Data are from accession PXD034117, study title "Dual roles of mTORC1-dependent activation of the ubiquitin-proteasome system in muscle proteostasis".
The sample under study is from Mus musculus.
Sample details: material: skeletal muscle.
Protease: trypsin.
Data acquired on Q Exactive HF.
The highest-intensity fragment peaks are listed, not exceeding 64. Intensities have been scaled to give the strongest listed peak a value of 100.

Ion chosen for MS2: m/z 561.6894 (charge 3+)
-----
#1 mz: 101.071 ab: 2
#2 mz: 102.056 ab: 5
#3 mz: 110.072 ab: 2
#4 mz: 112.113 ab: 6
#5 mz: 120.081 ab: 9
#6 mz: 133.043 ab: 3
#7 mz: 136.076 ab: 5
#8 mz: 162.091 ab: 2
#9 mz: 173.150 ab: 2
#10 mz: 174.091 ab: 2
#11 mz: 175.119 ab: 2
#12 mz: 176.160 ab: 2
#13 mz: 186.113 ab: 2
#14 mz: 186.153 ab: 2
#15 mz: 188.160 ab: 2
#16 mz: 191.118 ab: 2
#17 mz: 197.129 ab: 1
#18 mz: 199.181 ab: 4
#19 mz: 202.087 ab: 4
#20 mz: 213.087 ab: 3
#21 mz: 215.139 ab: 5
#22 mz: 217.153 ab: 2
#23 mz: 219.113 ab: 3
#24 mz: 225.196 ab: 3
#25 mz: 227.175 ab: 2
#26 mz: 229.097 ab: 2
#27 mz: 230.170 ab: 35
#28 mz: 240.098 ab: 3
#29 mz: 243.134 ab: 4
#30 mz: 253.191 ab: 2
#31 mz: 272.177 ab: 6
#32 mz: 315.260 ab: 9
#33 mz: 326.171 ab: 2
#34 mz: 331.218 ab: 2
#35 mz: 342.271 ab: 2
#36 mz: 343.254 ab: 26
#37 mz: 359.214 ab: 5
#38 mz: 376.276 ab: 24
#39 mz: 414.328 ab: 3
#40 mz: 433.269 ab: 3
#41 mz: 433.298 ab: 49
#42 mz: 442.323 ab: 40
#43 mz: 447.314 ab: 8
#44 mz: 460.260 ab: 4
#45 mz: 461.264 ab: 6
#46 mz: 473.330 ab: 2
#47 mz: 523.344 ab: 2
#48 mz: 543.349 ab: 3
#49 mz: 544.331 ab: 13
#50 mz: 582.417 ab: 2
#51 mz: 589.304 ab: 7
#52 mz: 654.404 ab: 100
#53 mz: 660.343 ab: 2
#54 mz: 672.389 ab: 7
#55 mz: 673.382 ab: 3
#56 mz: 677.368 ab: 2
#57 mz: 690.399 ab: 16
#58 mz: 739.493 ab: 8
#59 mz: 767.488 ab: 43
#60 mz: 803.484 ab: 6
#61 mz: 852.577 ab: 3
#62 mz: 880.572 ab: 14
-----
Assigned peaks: 101.071 imm(Q) | 102.056 imm(E) | 197.129 internal VP | 199.181 internal IL-CO | 213.087 internal PD | 215.139 internal LE-CO | 217.153 y2 2+ | 227.175 internal IL | 230.170 whole tag | 243.134 internal LE | 315.260 a1 | 326.171 internal PDI | 343.254 b1 | 376.276 y1 | 414.328 a2 | 433.298 y2 | 442.323 b2 | 543.349 y3-H2O | 544.331 y3-NH3 | 654.404 b4 | 672.389 y4-H2O | 690.399 y4 | 739.493 a5 | 767.488 b5 | 803.484 y5 | 852.577 a6 | 880.572 b6
Top hit: (tmt)-IVPDILLEQGK(tmt)
Confidence: very high, 99%
Calculated mass: 1682.0384 Da
Error: +4.7 ppm
Share of listed intensity explained: 79%
Protein's organism: Mus musculus
Neutral mass: 1682.046 Da
Order not fixed by the main ion series: P3-D4, E8-Q9